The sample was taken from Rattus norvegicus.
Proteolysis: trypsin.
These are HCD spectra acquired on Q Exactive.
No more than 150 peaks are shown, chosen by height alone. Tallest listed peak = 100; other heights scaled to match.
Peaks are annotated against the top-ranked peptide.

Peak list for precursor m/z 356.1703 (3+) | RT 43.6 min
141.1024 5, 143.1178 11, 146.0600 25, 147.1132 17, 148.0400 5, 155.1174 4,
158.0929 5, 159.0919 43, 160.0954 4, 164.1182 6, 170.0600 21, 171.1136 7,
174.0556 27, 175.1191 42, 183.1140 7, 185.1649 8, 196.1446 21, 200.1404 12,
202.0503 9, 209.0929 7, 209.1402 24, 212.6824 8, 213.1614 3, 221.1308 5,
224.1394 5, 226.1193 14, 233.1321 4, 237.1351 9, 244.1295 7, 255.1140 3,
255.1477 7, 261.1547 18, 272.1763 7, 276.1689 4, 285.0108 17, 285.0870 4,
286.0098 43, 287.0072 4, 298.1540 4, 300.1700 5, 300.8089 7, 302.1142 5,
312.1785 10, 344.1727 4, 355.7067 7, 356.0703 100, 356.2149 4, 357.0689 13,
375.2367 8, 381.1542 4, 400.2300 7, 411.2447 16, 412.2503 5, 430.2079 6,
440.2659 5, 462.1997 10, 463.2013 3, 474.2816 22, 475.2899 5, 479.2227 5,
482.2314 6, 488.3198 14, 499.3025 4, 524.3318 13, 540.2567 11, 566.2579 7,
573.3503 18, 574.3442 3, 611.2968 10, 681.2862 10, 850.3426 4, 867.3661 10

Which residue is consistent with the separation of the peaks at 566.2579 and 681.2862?
That is a gap of 115.0283, so it matches aspartate (D) (residue mass 115.0269).

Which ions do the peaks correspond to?
mz,ion
147.11,y1
159.09,imm. W
160.10,imm. W M+1
183.11,b2-17
200.14,b2
244.13,y2-17
261.15,y2
430.21,KWD internal
462.20,y3-17
463.20,y3-17 M+1
479.22,y3
566.26,y4
681.29,y5
850.34,y6-17
867.37,y6

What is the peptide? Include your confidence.
AKWDSW(diox)NK
Match confidence: fairly confident

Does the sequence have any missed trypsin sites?
The enzyme failed to cut after K2, giving a count of 1.

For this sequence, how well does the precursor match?
The theoretical value, m/z 356.1699, yields a relative error of +1.0 ppm.